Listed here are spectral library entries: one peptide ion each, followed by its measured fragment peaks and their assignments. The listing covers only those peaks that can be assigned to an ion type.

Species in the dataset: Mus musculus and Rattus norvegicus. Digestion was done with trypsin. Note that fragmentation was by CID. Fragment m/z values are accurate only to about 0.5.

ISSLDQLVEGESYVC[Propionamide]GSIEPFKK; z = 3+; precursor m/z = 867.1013
519.3	8	y(4)
757.5	5	b(7)
761.6	6	y(6)
794.5	26	y(21)-H2O 3+
808.1	38	y(14) 2+
872.6	12	y(15) 2+
905.6	7	y(8)
922.1	86	y(16) 2+
978.7	46	y(17) 2+
1042.7	49	y(18) 2+ or b(10)
1079.5	10	y(9)
1100.3	100	y(19) 2+
1156.8	29	y(20) 2+
1200.3	69	y(21) 2+
1243.9	48	y(22) 2+
Probability: 85%

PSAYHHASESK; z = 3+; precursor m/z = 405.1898
185.0	6	b(2)
234.2	38	y(2)
329.7	25	y(6) 2+
347.2	24	b(6) 2+
363.3	11	y(3)
382.8	8	b(7) 2+
426.2	8	b(8) 2+
479.6	13	y(8) 2+
481.8	33	b(9)-H2O 2+
490.7	65	b(9) 2+
515.3	45	y(9) 2+
521.2	25	y(5)
534.4	16	b(10) 2+
556.3	28	b(5)
558.9	100	y(10) 2+
658.4	17	y(6)
Probability: 99%

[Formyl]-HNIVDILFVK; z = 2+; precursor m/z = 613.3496
246.1	4	y(2)
252.1	7	a(2)
262.0	11	b(2)-H2O
280.1	30	b(2)
365.2	11	a(3)
375.2	8	b(3)-H2O
393.2	41	b(3) or y(3)
474.3	3	b(4)-H2O
492.2	9	b(4)
506.4	10	y(4)
619.5	29	y(5)
692.4	3	a(6)
702.4	7	b(6)-H2O
720.4	10	b(6)
734.5	32	y(6)
735.7	2	y(6) iso1
815.5	15	b(7)-H2O
833.6	100	y(7)
834.5	10	y(7) iso1
946.7	50	y(8)
952.6	3	a(8)
962.6	15	b(8)-H2O
980.7	8	b(8)
1043.7	13	y(9)-NH3
1060.7	20	y(9)
1061.7	9	y(9) iso1
1079.7	4	b(9)
Probability: 85%